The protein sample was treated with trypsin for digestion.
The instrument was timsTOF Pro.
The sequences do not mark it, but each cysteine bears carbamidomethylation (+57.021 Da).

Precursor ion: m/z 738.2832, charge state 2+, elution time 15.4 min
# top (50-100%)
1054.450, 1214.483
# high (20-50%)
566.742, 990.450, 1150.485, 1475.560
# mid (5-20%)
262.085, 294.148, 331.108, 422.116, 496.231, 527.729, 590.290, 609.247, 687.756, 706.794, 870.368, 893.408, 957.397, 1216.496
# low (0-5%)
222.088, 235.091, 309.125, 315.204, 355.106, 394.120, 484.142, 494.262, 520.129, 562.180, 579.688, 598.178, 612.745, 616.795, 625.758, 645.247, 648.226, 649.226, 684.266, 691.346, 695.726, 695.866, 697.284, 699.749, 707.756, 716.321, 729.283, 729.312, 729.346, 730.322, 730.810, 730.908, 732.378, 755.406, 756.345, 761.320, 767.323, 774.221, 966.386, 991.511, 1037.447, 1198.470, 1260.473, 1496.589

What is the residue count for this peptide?
Its length is 12 residues.

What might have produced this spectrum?
TCCPSDTCSLM[+15.9949]K
ID confidence: firm, 99%

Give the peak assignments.
1054.450 y9 | 1214.483 y10 | 990.450 y9-CH4SO | 1475.560 parent | 1150.485 y10-CH4SO | 422.116 b3 | 687.756 y11²⁺ | 262.085 b2 | 957.397 y8 | 870.368 y7 | 294.148 y2 | 527.729 y9²⁺ | 494.262 y4 | 691.346 y6-CH4SO | 729.283 parent-H2O²⁺ | 394.120 a3 | 648.226 int. PSDTCS